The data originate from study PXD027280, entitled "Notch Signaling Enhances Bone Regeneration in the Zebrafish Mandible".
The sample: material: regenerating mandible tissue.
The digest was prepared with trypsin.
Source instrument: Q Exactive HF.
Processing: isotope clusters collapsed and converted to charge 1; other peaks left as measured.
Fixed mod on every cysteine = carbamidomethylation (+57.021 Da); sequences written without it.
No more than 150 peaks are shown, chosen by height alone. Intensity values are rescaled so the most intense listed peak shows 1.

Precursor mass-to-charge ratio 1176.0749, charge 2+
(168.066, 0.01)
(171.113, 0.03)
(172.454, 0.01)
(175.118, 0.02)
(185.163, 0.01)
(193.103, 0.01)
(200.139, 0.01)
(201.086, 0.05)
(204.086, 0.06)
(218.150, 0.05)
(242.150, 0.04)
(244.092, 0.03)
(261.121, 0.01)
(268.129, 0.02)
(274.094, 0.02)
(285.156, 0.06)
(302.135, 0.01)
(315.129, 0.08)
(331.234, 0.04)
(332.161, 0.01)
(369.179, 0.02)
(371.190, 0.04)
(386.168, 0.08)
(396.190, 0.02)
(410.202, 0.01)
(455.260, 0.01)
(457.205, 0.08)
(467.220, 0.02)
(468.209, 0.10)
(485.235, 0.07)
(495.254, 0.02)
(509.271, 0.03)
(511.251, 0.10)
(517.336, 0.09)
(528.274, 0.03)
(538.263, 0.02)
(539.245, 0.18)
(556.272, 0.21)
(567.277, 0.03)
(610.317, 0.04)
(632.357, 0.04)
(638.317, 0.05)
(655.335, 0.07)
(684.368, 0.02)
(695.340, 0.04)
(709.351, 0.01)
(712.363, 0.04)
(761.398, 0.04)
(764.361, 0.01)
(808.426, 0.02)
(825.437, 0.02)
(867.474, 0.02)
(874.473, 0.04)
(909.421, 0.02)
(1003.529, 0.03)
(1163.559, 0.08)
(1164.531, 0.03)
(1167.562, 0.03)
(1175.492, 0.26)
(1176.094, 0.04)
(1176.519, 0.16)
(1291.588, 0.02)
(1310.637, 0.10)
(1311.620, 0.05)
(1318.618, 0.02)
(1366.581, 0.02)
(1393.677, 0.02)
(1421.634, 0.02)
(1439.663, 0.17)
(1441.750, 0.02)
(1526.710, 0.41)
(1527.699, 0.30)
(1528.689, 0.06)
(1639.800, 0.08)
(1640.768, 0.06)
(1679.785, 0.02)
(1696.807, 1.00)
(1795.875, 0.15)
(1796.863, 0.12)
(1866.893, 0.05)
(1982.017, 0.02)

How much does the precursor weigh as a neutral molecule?
The m/z less the proton mass (1.00728), all multiplied by 2, is 2350.135 Da.

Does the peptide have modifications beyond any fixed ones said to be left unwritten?
Modifications to report: none.

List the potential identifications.
VAAENAVGISEFCELEDSVLAK
How sure: very high

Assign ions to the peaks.
218.150 y2; 331.234 y3; 517.336 y5; 632.357 y6; 761.398 y7; 874.473 y8; 1003.529 y9; 1163.559 y10; 1310.637 y11; 1439.663 y12; 1526.710 y13; 1639.800 y14; 1696.807 y15; 1795.875 y16; 1866.893 y17; 171.113 b2; 242.150 b3; 371.190 b4; 485.235 b5; 556.272 b6; 655.335 b7; 712.363 b8; 825.437 b9; 200.139 y2-H2O; 1421.634 y12-H2O; 1679.785 y15-NH3; 467.220 b5-H2O; 468.209 b5-NH3; 538.263 b6-H2O; 539.245 b6-NH3; 638.317 b7-NH3; 695.340 b8-NH3; 808.426 b9-NH3; 528.274 a6; 684.368 a8; 1167.562 prec-NH3²⁺; 201.086 int(AE); 244.092 int(EN); 285.156 int(NAV); 302.135 int(DSV); 315.129 int(AEN); 386.168 int(AAEN); 1796.863 y16 M+1

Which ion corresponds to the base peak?
The ion at m/z 1696.807 is y15, corresponding to the last 15 residues (GISEFCELEDSVLAK), charge 1+.

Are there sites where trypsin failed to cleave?
There are none.

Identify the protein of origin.
Titin isoform X1 (ttn.1, A0AC58GHJ4), residues 8431 to 8452.

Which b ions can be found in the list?
b2, b3, b4, b5, b6, b7, b8 and b9.